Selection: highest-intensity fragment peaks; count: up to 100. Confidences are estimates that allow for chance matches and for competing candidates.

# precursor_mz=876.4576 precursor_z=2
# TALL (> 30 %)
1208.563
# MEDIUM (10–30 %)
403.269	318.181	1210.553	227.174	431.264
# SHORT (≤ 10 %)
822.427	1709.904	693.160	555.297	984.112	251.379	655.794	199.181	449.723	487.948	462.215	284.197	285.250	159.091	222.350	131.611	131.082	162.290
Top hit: LLGFLPSSDAMAIFNR
Match probability: 0.90
Modified residues: none; Formula: C80H126N20O22S; Error: -4.0 ppm; Explained intensity: 66%; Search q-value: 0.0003; Protein: Importin subunit beta-3 (PSE1, P32337); Organism: Saccharomyces cerevisiae; Observed mass: 1750.901 Da
Assigned peaks:
y7 822.427
y11 1208.563
b2 227.174
b3 284.197
b4 431.264
a2 199.181
a4 403.269
internal-LGF 318.181

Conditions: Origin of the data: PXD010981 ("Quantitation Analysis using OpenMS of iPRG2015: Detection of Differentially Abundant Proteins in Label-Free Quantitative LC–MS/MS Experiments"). Taxonomy: Saccharomyces cerevisiae. Recorded for this sample: strain: S288c (ATCC 204508); material: tryptic digest of whole cells with spiked-in protein digests; spike-in mixture: sample 1. Digested with trypsin. Fragmentation: HCD; instrument: Q Exactive.